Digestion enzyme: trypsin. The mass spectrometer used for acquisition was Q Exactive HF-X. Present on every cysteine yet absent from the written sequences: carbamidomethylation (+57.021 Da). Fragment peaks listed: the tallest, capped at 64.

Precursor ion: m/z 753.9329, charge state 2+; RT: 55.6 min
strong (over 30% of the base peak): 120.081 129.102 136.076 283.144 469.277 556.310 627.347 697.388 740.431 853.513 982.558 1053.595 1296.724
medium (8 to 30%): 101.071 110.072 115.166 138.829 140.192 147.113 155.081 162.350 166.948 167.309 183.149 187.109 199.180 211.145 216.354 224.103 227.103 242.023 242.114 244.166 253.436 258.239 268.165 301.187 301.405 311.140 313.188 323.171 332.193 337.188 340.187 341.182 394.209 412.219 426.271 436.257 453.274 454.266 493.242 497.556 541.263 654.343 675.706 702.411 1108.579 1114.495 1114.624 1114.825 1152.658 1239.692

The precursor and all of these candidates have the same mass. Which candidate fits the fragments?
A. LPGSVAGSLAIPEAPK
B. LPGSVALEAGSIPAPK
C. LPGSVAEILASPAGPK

Option C, LPGSVAEILASPAGPK.

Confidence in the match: 99%
Identified fragments: 1053.595 (y11), 740.431 (y8), 469.277 (y5), 556.310 (y6), 853.513 (y9), 982.558 (y10), 627.347 (y7), 697.388 (y15++), 1296.724 (y14), 129.102 (y1-H2O), 654.343 (b7), 242.114 (internal PGS), 341.182 (internal PGSV), 323.171 (internal PAGP), 155.081 (internal PG), 244.166 (y2), 426.271 (a5), 1152.658 (y12), 301.187 (y3), 183.149 (a2), 454.266 (b5), 224.103 (internal PGS-H2O), 412.219 (internal PGSVA), 1239.692 (y13), 541.263 (internal PGSVAE), 268.165 (b3), 337.188 (b4-H2O), 147.113 (y1), 211.145 (b2), 436.257 (b5-H2O), 187.109 (internal SV)